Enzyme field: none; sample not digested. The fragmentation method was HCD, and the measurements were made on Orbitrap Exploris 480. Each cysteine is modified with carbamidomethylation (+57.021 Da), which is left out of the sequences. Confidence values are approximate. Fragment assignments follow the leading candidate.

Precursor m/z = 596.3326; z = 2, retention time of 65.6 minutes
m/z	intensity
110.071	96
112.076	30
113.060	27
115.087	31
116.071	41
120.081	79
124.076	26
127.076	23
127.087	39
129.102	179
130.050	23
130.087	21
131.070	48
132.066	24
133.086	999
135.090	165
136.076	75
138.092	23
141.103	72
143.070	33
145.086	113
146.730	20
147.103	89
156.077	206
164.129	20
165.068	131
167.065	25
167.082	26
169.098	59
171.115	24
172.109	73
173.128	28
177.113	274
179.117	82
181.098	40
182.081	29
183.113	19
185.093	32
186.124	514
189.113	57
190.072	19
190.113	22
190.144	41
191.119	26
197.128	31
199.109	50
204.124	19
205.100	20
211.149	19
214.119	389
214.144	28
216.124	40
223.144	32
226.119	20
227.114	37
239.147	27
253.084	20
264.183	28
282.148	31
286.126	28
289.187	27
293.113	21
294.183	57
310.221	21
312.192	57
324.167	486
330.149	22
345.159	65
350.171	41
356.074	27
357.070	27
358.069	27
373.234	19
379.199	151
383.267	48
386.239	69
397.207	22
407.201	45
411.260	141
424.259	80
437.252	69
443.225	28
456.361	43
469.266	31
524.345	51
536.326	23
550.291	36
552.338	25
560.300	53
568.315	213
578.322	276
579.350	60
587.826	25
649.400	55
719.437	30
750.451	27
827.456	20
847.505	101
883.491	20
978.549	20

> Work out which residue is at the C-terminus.
H (histidine).

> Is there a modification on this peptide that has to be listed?
Nope.

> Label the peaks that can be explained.
H immonium at 110.071, y(1) at 156.077, a(2) at 186.124, b(2) at 214.119, y(2) at 227.114, internal PTL-H2O at 294.183, internal PTL at 312.192, y(3) at 324.167, internal MPT at 330.149, b(3) at 345.159, internal PTLV at 411.260, y(8)^2 at 424.259, y(4) at 437.252, internal PTLVI at 524.345, y(6) at 649.400, y(7) at 750.451, y(8) at 847.505, y(9) at 978.549

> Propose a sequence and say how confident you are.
{"NVMPTLVIPAH": 0.99}